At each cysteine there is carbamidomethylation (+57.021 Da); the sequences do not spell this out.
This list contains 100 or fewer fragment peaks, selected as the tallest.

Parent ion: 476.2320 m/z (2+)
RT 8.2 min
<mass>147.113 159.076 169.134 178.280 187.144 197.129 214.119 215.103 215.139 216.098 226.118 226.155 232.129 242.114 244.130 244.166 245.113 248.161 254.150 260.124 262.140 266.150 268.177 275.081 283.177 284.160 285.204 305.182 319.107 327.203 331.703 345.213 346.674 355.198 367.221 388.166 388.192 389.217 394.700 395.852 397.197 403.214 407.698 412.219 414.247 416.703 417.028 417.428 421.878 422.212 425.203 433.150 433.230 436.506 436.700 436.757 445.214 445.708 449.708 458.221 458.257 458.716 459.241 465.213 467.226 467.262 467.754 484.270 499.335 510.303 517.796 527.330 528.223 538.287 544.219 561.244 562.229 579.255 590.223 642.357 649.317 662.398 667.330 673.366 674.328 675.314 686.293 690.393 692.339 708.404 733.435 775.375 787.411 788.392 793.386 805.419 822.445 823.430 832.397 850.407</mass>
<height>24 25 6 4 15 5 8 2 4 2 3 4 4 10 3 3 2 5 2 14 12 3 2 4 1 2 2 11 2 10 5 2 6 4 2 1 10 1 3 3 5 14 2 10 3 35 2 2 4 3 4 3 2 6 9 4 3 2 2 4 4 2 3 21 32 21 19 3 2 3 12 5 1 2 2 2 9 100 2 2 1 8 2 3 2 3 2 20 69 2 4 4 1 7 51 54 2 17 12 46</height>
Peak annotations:
- y1, 147.113
- y2, 248.161
- y3, 305.182
- y4, 465.213
- y5, 579.255
- y6, 692.339
- y6++, 346.674
- y7, 793.386
- y7++, 397.197
- y8, 850.407
- b2, 159.076
- b3, 260.124
- y5-H2O, 561.244
- y5-NH3, 562.229
- y6-H2O, 674.328
- y6-NH3, 675.314
- y7-H2O, 775.375
- y7-H2O++, 388.192
- y8-H2O, 832.397
- y8-H2O++, 416.703
- b3-H2O, 242.114
- b4-H2O, 355.198
- b7-H2O, 686.293
- a3, 232.129
- precursor-H2O++, 467.226
- internal-TI-CO, 187.144
- internal-TI-H2O, 197.129
- internal-TI, 215.139
- internal-NC, 275.081
- internal-CGT, 319.107
- internal-INC, 388.166
- internal-NCGT, 433.150
Ranking:
  TGTINCGTK	99%
Mods: only the fixed ones; Backbone bonds with an ion: 8 of 8; Organism: Homo sapiens; Measured neutral mass: 950.449 Da

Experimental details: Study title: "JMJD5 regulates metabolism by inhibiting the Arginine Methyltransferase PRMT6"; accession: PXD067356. Species in the dataset: Homo sapiens and Mus musculus. Conditions of this sample: genotype: JMJD5 catalytically dead mutant. Proteolysis was carried out with trypsin. Spectra from Orbitrap Fusion Lumos, fragmentation method HCD.